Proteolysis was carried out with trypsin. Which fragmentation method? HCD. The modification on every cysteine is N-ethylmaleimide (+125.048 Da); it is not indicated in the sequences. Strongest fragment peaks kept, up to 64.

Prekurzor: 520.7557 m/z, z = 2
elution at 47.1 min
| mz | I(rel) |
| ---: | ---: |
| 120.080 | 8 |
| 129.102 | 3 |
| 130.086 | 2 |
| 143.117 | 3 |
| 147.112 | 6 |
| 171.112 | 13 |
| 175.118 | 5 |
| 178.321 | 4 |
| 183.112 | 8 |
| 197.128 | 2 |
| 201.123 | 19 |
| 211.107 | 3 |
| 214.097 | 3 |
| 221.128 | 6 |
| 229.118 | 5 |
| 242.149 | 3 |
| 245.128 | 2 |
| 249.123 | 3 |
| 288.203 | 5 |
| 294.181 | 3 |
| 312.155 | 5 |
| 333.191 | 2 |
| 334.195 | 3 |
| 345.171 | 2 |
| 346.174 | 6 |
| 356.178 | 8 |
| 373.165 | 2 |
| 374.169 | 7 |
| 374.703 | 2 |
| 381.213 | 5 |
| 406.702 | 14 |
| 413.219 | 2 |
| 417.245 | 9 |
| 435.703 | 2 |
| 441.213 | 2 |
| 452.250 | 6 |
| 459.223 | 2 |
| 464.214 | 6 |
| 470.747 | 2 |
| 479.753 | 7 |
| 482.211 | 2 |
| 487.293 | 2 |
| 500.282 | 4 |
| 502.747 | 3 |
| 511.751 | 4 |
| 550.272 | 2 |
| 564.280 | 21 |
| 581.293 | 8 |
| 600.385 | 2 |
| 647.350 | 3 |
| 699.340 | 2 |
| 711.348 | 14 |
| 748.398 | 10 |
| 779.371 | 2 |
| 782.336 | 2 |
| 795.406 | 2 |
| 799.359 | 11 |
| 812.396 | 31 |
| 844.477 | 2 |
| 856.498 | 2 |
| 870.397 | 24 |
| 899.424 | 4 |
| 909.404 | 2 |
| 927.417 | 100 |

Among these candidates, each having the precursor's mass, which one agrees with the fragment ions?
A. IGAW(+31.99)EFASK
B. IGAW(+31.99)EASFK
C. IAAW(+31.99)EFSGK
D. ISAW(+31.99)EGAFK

B
b and y ions with a match: 10 for A, 12 for B, 3 for C and 5 for D.

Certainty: 0.90
Explained peaks: 927.417 [y8+], 870.397 [y7+], 171.112 [b2+], 799.359 [y6+], 120.080 [imm F], 581.293 [y5+], 147.112 [y1+], 464.214 [y8++], 452.250 [y4+], 381.213 [y3+], 511.751 [precursor-H2O++], 143.117 [a2+], 294.181 [y2+], 129.102 [y1-H2O+], 242.149 [b3+], 782.336 [y6-NH3+], 435.703 [y7++], 130.086 [y1-NH3+], 909.404 [y8-H2O+]